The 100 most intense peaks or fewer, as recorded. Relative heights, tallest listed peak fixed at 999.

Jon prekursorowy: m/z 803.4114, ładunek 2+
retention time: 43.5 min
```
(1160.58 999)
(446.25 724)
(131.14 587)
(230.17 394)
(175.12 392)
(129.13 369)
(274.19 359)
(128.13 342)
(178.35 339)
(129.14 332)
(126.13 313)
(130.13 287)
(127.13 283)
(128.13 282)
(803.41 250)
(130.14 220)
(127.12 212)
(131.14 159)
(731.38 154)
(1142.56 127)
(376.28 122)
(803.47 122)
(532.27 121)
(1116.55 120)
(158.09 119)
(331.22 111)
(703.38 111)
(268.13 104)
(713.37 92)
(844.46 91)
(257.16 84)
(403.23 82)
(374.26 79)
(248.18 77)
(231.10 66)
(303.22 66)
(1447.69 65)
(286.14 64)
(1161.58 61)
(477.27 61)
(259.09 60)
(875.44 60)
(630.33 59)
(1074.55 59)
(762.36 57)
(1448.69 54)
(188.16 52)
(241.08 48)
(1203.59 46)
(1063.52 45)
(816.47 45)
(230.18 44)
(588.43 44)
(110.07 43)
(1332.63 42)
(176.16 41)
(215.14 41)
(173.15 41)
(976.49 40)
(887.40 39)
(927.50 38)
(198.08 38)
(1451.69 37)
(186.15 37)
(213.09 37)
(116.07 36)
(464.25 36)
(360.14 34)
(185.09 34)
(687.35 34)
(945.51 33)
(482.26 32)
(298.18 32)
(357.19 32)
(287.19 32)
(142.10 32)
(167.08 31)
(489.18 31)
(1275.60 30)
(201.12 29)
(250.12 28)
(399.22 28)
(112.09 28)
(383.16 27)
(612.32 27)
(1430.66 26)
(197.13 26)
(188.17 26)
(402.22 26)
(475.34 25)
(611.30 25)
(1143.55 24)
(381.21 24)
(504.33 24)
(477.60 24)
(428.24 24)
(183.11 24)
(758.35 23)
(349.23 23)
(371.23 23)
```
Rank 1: (tmt)-TDPSTLTEEEVR
P(correct): 0.99
Next best: n/a
Modified residues: a TMT 6/10/11-plex tag on the N-terminus; Calculated mass: 1604.8096 Da; Bond coverage: 11 of 11; Neutral mass: 1604.808 Da
Peaks accounted for: imm R-NH3 at 112.09 | reporter at 126.13 | reporter at 127.12 | reporter at 127.13 | reporter at 128.13 | reporter at 128.13 | reporter at 129.13 | reporter at 129.14 | reporter at 130.13 | reporter at 130.14 | reporter at 131.14 | reporter at 131.14 | y1-NH3 at 158.09 | internal PS-H2O at 167.08 | y1 at 175.12 | internal PS at 185.09 | internal TL-H2O at 197.13 | internal DP at 213.09 | internal TL at 215.14 | cleaved tag at 230.17 | internal TE at 231.10 | internal EE-H2O at 241.08 | y2-NH3 at 257.16 | internal EE at 259.09 | internal PST-H2O at 268.13 | y2 at 274.19 | internal PST at 286.14 | a1 at 303.22 | b1 at 331.22 | internal TEE at 360.14 | internal PSTL at 399.22 | y3 at 403.23 | b2-H2O at 428.24 | b2 at 446.25 | internal TEEE at 489.18 | y4 at 532.27 | b4-H2O at 612.32 | b4 at 630.33 | a5 at 703.38 | b5-H2O at 713.37 | b5 at 731.38 | y6 at 762.36 | precursor(2+) at 803.41 | a6 at 816.47 | b6 at 844.46 | y7 at 875.44 | b7-H2O at 927.50 | b7 at 945.51 | y8 at 976.49 | y9 at 1063.52 | b8 at 1074.55 | y10-H2O at 1142.56 | y10 at 1160.58 | y10 iso1 at 1161.58 | b9 at 1203.59 | y11 at 1275.60 | b10 at 1332.63

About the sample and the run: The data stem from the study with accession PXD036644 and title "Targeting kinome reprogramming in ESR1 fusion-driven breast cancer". Species listed for the study: Homo sapiens and Mus musculus. Experimental condition: material: patient-derived xenograft tumor; clinical group: ER-positive breast cancer; fraction: 04. Enzymatic digestion was performed using trypsin. Mass spectrometer: LTQ Orbitrap. Fragmentation method: HCD.